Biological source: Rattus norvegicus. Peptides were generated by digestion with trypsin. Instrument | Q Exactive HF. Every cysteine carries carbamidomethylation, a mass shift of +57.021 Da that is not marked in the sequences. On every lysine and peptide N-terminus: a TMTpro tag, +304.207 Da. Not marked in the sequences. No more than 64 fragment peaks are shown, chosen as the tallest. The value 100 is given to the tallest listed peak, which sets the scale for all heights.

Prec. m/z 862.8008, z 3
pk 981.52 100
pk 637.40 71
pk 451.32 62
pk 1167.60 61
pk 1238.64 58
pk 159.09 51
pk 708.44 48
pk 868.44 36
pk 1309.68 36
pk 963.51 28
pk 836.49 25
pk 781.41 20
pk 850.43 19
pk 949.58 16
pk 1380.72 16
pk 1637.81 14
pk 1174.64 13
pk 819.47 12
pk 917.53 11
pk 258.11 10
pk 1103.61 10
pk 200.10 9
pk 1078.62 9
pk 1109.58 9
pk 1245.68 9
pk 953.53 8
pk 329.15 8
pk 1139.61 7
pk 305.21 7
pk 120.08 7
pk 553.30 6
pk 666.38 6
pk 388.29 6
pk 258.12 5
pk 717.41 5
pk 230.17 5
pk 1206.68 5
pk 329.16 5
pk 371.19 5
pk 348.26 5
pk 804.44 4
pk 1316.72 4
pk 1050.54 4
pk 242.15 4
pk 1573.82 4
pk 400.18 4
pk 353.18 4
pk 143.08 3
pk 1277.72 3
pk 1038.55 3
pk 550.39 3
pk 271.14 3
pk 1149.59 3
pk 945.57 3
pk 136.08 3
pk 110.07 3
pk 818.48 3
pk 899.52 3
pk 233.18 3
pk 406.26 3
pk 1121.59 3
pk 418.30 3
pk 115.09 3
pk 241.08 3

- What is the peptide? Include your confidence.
  TM(ox)LDSLWAAAQELQAWK (confidence 0.99)

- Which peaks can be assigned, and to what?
  115.09,AA-CO internal
143.08,AA internal
159.09,imm. W
200.10,AQ internal
242.15,LQ internal
258.11,QE internal
258.12,WA internal
271.14,AAQ internal
305.21,intact tag
329.15,AQE internal
329.16,WAA internal
353.18,QEL-H2O internal
371.19,QEL internal
400.18,AAQE internal
406.26,b1
451.32,y1
553.30,b2
637.40,y2
666.38,b3
708.44,y3
717.41,b4-CH4SO
781.41,b4
804.44,b5-CH4SO
818.48,y4-H2O
819.47,y4-NH3
836.49,y4
850.43,b5-H2O
868.44,b5
917.53,b6-CH4SO
949.58,y5
953.53,a6
963.51,b6-H2O
981.52,b6
1078.62,y6
1103.61,b7-CH4SO
1139.61,a7
1149.59,b7-H2O
1167.60,b7
1174.64,b8-CH4SO
1206.68,y7
1238.64,b8
1245.68,b9-CH4SO
1277.72,y8
1309.68,b9
1316.72,b10-CH4SO
1380.72,b10
1573.82,b12-CH4SO
1637.81,b12